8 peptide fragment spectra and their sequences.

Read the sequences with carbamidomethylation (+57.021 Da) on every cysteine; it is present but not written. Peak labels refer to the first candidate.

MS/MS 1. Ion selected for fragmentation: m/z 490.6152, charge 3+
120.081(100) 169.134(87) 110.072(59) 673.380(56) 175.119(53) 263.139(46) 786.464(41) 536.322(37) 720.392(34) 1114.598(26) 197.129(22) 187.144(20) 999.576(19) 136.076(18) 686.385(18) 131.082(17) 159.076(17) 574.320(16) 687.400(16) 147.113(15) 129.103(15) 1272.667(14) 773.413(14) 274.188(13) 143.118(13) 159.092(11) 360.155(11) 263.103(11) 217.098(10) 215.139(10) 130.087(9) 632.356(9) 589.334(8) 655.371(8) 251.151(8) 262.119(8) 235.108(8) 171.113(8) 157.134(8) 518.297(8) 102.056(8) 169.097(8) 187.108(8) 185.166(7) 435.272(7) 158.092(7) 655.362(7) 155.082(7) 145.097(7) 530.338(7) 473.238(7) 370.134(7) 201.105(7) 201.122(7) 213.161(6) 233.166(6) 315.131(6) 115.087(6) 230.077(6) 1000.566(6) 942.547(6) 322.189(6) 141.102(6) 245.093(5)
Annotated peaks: y1 +R (175.119), y4 +ELT (518.297), y5 +A (589.334), y6 +P (686.385), y7 +S (773.413), y9 +LL (999.576), b2 +TL (215.139), y1-17 (158.092), b2-18 (197.129), a2 (187.144), imm E (102.056)
Interpretation: TLAANLLSPAELTR (99%)
PTMs: none
Calculated mass: 1468.8249 Da
Error: -0.8 ppm
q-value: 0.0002

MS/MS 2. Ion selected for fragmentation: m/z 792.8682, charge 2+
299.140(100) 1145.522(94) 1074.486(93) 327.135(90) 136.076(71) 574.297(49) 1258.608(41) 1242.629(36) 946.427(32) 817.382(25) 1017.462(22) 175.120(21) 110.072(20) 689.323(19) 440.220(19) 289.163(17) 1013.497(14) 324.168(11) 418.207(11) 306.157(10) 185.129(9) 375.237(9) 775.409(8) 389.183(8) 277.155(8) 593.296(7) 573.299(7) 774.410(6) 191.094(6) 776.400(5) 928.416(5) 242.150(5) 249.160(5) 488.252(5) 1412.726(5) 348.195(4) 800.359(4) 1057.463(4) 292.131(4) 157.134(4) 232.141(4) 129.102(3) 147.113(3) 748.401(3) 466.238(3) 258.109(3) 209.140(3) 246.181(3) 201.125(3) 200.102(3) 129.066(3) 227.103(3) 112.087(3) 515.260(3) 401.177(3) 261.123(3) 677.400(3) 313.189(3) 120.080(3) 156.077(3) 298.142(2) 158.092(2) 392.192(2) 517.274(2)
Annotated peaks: y1 +R (175.120), y2 +G (232.141), y3 +G (289.163), y4 +E (418.207), y5 +V (517.274), y6 +G (574.297), y7 +D (689.323), y8 +Q (817.382), y9 +E (946.427), y10 +A (1017.462), y11 +G (1074.486), y12 +A (1145.522), y13 +L (1258.608), b2 +YY (327.135), b3 +L (440.220), y1-17 (158.092), y4-17 (401.177), y8-17 (800.359), y9-18 (928.416), y11-17 (1057.463), a2 (299.140), int. AG (129.066), int. LA-28 (157.134), int. LA (185.129), int. AGA (200.102), int. LAG (242.150), int. YL-28 (249.160), int. EQ (258.109), int. YL (277.155), int. LAGA (313.189), int. YLA (348.195), imm R-17 (112.087), imm Y (136.076)
Interpretation: YYLAGAEQDGVEGGR (99%)
PTMs: none
Calculated mass: 1583.7216 Da
Error: +0.2 ppm
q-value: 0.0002

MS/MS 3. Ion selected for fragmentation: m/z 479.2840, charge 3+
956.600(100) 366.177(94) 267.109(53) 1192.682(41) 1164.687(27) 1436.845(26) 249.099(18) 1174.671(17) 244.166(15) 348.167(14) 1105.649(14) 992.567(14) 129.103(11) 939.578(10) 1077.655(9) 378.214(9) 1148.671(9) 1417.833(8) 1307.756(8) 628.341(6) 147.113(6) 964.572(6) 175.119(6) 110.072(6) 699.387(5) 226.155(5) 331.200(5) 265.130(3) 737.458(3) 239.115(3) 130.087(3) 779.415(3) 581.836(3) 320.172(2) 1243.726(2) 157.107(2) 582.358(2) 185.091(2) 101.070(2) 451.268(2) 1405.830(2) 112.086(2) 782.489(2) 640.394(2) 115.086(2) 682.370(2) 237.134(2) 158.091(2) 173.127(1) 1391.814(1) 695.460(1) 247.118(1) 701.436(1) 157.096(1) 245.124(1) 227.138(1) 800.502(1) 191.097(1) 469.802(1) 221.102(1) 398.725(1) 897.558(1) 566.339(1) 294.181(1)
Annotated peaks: y1 +K (147.113), y2 +P (244.166), y3 +S (331.200), y7 (737.458), b6 (699.387), b7^2+ +P (398.725), b9 +PV (992.567), b10 +L (1105.649), b11 +S (1192.682), y1-18 (129.103), y1-17 (130.087), y2-18 (226.155), y2-17 (227.138), y3-18^2+ (157.096), b6-17 (682.370), b7-17 (779.415), b11-18 (1174.671), a9 (964.572), a10 (1077.655), a11 (1164.687), int. PPV (294.181), imm R-17 (112.086)
Interpretation: RTPSTRPPVLSPK (99%)
PTMs: none
Calculated mass: 1434.8307 Da
Error: -0.4 ppm
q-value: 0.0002

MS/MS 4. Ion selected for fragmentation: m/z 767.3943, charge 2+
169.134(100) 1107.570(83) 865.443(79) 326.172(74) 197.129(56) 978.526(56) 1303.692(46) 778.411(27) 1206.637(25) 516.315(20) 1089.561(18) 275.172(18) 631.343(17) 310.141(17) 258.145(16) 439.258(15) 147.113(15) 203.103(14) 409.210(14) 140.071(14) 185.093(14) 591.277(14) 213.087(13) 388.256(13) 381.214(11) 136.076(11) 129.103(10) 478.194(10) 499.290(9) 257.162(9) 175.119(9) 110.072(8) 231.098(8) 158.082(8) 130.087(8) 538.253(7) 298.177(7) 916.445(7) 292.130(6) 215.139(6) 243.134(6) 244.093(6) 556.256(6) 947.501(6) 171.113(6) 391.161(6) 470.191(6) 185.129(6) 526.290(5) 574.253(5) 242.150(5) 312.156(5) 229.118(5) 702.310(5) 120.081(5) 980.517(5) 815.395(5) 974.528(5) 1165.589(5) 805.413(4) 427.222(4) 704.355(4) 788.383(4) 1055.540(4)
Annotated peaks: y1 +K (147.113), y2 +Q (275.172), y3 +I (388.256), y4 +Q (516.315), y5 +D (631.343), y6 +F (778.411), y7 +S (865.443), y8 +L (978.526), y9 +E (1107.570), y10 +V (1206.637), y11 +P (1303.692), b2 +ET (231.098), b4 +PV (427.222), y1-18 (129.103), y1-17 (130.087), y2-18 (257.162), y2-17 (258.145), y4-17 (499.290), y9-18 (1089.561), b2-18 (213.087), b3-18 (310.141), b4-18 (409.210), b5-18 (538.253), a2 (203.103), int. PV-28 (169.134), int. PV (197.129), int. EL-28 (215.139), int. VE (229.118), int. QI (242.150), int. EL (243.134), int. DQ (244.093), int. TPV (298.177), int. PVE (326.172), int. FDQ (391.161), int. PVEL (439.258), int. SFDQ (478.194), int. PVELS (526.290), imm F (120.081)
Interpretation: ETPVELSFDQIQK (99%)
PTMs: none
Calculated mass: 1532.7722 Da
Error: +1.2 ppm
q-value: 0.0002

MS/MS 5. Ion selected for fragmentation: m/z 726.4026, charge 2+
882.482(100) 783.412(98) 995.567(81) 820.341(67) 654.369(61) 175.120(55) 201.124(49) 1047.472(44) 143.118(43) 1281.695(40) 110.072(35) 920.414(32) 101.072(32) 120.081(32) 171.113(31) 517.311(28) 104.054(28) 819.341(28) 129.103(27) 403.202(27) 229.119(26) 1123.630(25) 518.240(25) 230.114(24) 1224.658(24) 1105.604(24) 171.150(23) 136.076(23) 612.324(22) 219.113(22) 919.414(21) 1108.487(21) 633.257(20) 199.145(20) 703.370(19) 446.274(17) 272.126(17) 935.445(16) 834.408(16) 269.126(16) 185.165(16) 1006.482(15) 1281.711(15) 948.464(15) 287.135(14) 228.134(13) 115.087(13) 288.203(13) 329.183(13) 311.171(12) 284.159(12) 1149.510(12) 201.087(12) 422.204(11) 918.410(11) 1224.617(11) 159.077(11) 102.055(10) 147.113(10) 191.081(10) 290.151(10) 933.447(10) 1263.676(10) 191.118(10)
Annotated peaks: y1 +R (175.120), y2 +L (288.203), y4 +AS (446.274), y5 +A (517.311), y6 +H (654.369), y7 +E (783.412), y8 +V (882.482), y9 +L (995.567), y10 +Q (1123.630), y12 +GT (1281.695), b2 +GI (171.113), b3 +G (228.134), b4 +T (329.183), y10-18 (1105.604), y12-18 (1263.676), b4-18 (311.171), a2 (143.118), int. GT (159.077), int. SL (201.124), int. VE (229.119), int. TQ (230.114), int. GTQ-18 (269.126), int. GTQ (287.135), imm Q (101.072), imm E (102.055), imm H (110.072)
Interpretation: GIGTQLVEHAASLR (99%)
PTMs: none
Calculated mass: 1450.7892 Da
Error: +1.0 ppm
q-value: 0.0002

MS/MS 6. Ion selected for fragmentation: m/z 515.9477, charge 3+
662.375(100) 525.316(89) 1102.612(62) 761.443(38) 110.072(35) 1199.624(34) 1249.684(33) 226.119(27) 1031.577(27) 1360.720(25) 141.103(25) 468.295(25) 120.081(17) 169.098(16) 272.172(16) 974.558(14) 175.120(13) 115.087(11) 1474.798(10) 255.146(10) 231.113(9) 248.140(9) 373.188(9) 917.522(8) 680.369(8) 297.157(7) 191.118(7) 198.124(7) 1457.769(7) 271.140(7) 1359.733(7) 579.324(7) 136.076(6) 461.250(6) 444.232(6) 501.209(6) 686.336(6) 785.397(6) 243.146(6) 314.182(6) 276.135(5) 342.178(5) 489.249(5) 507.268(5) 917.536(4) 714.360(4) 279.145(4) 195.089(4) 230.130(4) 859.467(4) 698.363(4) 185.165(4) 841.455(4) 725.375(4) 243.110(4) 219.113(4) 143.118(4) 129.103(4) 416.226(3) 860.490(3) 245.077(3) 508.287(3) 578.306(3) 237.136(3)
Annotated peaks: y1 +R (175.120), y2 +P (272.172), y4 +PV (468.295), y5 +G (525.316), y6 +H (662.375), y7 +V (761.443), y9 +GV (917.536), y10 +G (974.558), y11 +G (1031.577), y12 +A (1102.612), y13 +F (1249.684), y15 +PQ (1474.798), b2 +AP (169.098), b3 +Q (297.157), b9 (785.397), y2-17 (255.146), y5-17 (508.287), y14-17 (1360.720), y15-17 (1457.769), b3-18 (279.145), a2 (141.103), int. FA-28 (191.118), int. HG (195.089), int. PQ-28 (198.124), int. FA (219.113), int. PQ (226.119), int. VH (237.136), int. AGGG (243.110), int. QF-28 (248.140), int. GGGV (271.140), int. QF (276.135), int. PQF (373.188), imm H (110.072), imm F (120.081)
Interpretation: APQFAGGGVVHGPVPR (99%)
PTMs: none
Calculated mass: 1544.8212 Da
Error: +0.0 ppm
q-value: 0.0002

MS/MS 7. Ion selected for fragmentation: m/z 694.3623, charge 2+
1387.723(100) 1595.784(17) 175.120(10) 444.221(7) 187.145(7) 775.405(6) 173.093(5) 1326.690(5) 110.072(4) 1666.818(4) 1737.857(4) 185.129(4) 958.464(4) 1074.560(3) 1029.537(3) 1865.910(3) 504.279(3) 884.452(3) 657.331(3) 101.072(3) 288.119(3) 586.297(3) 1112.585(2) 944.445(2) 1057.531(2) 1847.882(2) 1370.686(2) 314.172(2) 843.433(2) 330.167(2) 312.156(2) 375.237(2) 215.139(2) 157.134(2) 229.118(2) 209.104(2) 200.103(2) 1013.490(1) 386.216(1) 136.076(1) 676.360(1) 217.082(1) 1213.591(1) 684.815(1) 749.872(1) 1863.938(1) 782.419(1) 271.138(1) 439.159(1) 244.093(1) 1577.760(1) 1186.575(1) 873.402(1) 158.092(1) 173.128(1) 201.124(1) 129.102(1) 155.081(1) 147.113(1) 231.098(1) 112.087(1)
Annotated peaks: y1 +R (175.120), y3 +SL (375.237), y4 +E (504.279), y6 +RD (775.405), y9 +LAD (1074.560), b2 +LA (185.129), b3 +E (314.172), b8 (884.452), b9 +E (1013.490), b11 +SL (1213.591), y1-17 (158.092), y7-17 (873.402), y8-17 (944.445), y9-17 (1057.531), y10-17 (1186.575), a2 (157.134), precursor (1387.723), imm R-17 (112.087)
Interpretation: LAELADRDESLR (99%)
PTMs: none
Calculated mass: 1386.7103 Da
Error: -0.2 ppm
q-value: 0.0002

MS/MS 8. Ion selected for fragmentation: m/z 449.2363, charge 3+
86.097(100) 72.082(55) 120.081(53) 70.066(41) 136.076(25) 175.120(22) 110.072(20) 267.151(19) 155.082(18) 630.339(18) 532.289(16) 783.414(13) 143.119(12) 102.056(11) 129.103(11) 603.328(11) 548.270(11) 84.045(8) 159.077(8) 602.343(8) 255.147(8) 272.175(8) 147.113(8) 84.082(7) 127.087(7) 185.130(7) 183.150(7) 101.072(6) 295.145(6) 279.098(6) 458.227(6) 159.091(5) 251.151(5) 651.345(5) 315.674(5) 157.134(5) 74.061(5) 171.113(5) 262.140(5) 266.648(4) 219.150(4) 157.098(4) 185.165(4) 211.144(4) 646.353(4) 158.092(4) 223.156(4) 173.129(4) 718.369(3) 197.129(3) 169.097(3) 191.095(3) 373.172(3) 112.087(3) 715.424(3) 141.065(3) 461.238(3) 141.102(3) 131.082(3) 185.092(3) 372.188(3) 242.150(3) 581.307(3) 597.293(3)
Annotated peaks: y1 +K (147.113), y1^2+ (74.061), y2 +D (262.140), y4 +AQ (461.238), y5 +S (548.270), b5 (458.227), y1-18 (129.103), y3-18 (372.188), y3-17 (373.172), int. AAV (242.150), imm V (72.082), imm Q-17 (84.045), imm K-17 (84.082), imm L/I (86.097), imm Q (101.072)
Interpretation: SDIAAVAGLSAQDK (90%)
PTMs: none
Calculated mass: 1344.6885 Da
Error: -1.1 ppm
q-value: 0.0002

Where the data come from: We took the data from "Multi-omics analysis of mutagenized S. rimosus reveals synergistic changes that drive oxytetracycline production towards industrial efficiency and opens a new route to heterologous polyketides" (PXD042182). Sampled organism(s): Streptomyces rimosus subsp. rimosus. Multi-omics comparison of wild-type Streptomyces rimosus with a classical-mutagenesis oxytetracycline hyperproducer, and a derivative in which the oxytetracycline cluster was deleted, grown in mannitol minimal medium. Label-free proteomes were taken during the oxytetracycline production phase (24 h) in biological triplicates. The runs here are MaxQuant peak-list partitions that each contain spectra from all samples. Protease: trypsin. Instrument of acquisition: Q Exactive HF. Fragments with a clear isotope pattern were recalculated as singly charged ions.